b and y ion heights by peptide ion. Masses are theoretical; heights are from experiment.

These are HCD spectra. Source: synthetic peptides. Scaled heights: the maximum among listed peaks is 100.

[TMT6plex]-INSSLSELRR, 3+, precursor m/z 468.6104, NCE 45
(1061.570) 2 [y9]
(960.520) 2 [b7]
(947.527) 2 [y8]
(860.495) 2 [y7]
(831.477) 3 [b6]
(744.445) 5 [b5]
(660.379) 7 [y5]
(631.361) 29 [b4]
(615.356) 2 [b9++]
(573.347) 4 [y4]
(544.329) 46 [b3]
(531.289) 4 [y9++]
(474.267) 3 [y8++]
(457.297) 66 [b2]
(444.304) 5 [y3]
(430.751) 2 [y7++]
(387.235) 2 [y6++]
(343.254) 57 [b1]
(331.220) 3 [y2]
(330.693) 3 [y5++]
(222.656) 20 [y3++]
(175.119) 100 [y1]
(166.114) 2 [y2++]

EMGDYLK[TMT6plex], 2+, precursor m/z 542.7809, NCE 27
(824.472) 30 [y5]
(767.450) 6 [y4]
(709.286) 2 [b6]
(652.423) 30 [y3]
(596.202) 4 [b5]
(489.360) 63 [y2]
(478.260) 3 [y6++]
(433.139) 4 [b4]
(376.276) 100 [y1]
(318.112) 1 [b3]
(261.090) 8 [b2]

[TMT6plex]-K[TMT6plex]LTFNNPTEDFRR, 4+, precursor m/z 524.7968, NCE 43
(1176.714) 2 [b6]
(1062.671) 2 [b5]
(948.628) 2 [b4]
(920.458) 3 [y7]
(883.480) 1 [b11++]
(823.406) 1 [y6]
(809.946) 1 [b10++]
(801.560) 2 [b3]
(755.376) 1 [y12++]
(722.358) 3 [y5]
(700.512) 2 [b2]
(698.834) 2 [y11++]
(641.356) 3 [b12+++]
(593.315) 4 [y4]
(588.861) 35 [b6++]
(587.428) 7 [b1]
(574.776) 2 [y9++]
(531.839) 70 [b5++]
(517.754) 3 [y8++]
(478.288) 11 [y3]
(474.818) 32 [b4++]
(460.733) 17 [y7++]
(412.206) 2 [y6++]
(401.284) 57 [b3++]
(361.683) 3 [y5++]
(350.760) 20 [b2++]
(331.220) 2 [y2]
(297.161) 14 [y4++]
(294.218) 21 [b1++]
(239.648) 100 [y3++]
(175.119) 77 [y1]
(166.114) 3 [y2++]

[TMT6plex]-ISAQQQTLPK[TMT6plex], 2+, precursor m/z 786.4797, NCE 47
(986.547) 2 [b7]
(885.499) 10 [b6]
(757.441) 14 [b5]
(687.460) 2 [y4]
(629.382) 29 [b4]
(586.413) 5 [y3]
(501.323) 32 [b3]
(473.328) 100 [y2]
(430.286) 49 [b2]
(376.276) 28 [y1]
(343.254) 46 [b1]

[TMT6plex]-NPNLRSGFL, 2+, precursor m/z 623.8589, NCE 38
(903.505) 74 [y8]
(806.452) 7 [y7]
(692.409) 4 [y6]
(668.393) 17 [b4]
(579.325) 7 [y5]
(558.312) 20 [b8++]
(555.309) 30 [b3]
(484.777) 7 [b7++]
(456.267) 7 [b6++]
(441.266) 4 [b2]
(412.751) 24 [b5++]
(344.213) 100 [b1]
(279.170) 13 [y2]
(132.102) 7 [y1]

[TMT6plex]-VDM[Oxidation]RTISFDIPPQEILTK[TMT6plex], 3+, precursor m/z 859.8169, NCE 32
(1423.745) 6 [b10]
(1310.661) 6 [b9]
(1267.782) 10 [y9]
(1154.698) 13 [y8]
(1067.593) 4 [y16++]
(1057.646) 15 [y7]
(1051.064) 2 [b16++]
(994.522) 4 [b15++]
(960.593) 2 [y6]
(937.980) 6 [b14++]
(873.458) 2 [b13++]
(832.534) 8 [y5]
(809.429) 2 [b12++]
(760.903) 13 [b11++]
(712.376) 25 [b10++]
(703.492) 8 [y4]
(655.834) 56 [b9++]
(590.407) 15 [y3]
(577.853) 100 [y8++]
(529.326) 8 [y7++]
(477.323) 12 [y2]
(444.266) 12 [b2]
(376.276) 10 [y1]